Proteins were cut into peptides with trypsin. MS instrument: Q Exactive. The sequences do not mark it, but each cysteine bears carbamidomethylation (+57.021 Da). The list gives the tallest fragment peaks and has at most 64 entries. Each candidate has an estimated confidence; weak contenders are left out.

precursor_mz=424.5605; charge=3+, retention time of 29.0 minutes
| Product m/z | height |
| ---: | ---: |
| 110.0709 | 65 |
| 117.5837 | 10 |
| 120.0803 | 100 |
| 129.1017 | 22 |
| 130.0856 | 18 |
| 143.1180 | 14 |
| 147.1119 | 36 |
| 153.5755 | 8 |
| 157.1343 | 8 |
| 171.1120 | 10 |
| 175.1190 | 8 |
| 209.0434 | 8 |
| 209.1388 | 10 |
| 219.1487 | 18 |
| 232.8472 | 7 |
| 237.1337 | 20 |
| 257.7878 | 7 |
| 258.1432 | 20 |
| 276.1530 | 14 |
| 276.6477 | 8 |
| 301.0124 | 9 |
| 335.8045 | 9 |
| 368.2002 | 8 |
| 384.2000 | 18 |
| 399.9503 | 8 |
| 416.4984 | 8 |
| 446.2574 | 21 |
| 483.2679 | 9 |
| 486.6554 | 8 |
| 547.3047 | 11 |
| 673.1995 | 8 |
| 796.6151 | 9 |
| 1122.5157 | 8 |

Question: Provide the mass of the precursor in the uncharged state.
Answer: Multiplying (m/z − 1.00728) by 3 gives a neutral mass of 1270.660 Da.

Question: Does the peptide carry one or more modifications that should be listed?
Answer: No, none to report.

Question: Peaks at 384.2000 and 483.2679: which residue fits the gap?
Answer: The distance between the peaks is 99.0679, which fits the residue mass of valine (V), 99.0684.

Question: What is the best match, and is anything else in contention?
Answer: FVHVNQTGLEK (secure)

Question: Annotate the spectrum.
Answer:
110.0709 → Imm-H
120.0803 → Imm-F
129.1017 → y(1)-H2O+
130.0856 → y(1)-NH3+
143.1180 → internal-GL-CO
147.1119 → y(1)+
171.1120 → internal-GL
209.1388 → internal-VH-CO
219.1487 → a(2)+
237.1337 → internal-VH
258.1432 → y(2)-H2O+
276.1530 → y(2)+
384.2000 → b(3)+
446.2574 → y(4)+
483.2679 → b(4)+
547.3047 → y(5)+

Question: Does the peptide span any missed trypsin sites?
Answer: Count: 0.

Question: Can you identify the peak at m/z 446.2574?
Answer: The m/z 446.2574 peak is y(4)+, meaning the last 4 residues (GLEK), charge 1+.

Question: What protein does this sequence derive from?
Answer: histidine kinase (NITMOv2_3631, A0A0K2GGD8), residues 444 to 454.

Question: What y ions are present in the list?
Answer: y1, y2, y4 and y5.